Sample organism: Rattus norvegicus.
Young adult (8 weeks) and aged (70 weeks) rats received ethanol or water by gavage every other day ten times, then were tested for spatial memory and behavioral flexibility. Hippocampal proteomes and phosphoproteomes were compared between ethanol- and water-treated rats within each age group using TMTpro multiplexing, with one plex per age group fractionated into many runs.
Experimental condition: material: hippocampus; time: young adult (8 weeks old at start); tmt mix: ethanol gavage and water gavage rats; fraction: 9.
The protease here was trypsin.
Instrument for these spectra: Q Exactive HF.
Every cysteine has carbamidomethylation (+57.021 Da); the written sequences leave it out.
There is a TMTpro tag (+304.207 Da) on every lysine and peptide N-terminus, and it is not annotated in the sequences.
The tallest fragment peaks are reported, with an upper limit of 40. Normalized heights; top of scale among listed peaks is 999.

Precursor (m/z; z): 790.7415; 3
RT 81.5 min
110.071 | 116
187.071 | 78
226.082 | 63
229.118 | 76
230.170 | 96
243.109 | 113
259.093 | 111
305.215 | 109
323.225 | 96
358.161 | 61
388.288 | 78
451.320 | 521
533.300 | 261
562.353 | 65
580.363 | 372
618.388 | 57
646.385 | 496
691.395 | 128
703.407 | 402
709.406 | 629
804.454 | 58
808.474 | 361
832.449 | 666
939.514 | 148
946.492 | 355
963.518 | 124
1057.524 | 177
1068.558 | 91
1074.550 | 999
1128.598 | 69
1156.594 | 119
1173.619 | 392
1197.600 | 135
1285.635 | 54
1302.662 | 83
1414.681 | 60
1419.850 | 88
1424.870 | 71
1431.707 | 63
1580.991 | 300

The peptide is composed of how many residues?
The peptide is 16 residues long.

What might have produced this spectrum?
GGNLGENQVEEMVEEK
Confidence: very high, 99%
Could also be: none

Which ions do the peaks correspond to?
m/z 187.071: internal-GE
m/z 229.118: internal-VE
m/z 243.109: internal-NQ
m/z 259.093: internal-EE
m/z 305.215: cleaved tag
m/z 358.161: internal-VEE
m/z 451.320: y1
m/z 533.300: b3
m/z 562.353: y2-H2O
m/z 580.363: y2
m/z 618.388: a4
m/z 646.385: b4
m/z 691.395: y3-H2O
m/z 703.407: b5
m/z 709.406: y3
m/z 804.454: a6
m/z 808.474: y4
m/z 832.449: b6
m/z 939.514: y5
m/z 946.492: b7
m/z 1057.524: b8-NH3
m/z 1068.558: y6
m/z 1074.550: b8
m/z 1156.594: b9-NH3
m/z 1173.619: b9
m/z 1197.600: y7
m/z 1285.635: b10-NH3
m/z 1302.662: b10
m/z 1414.681: b11-NH3
m/z 1431.707: b11

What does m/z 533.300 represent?
Assignment for m/z 533.300: b3, i.e. the first 3 residues (GGN), charge 1+.

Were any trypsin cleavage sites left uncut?
Missed cleavages: none.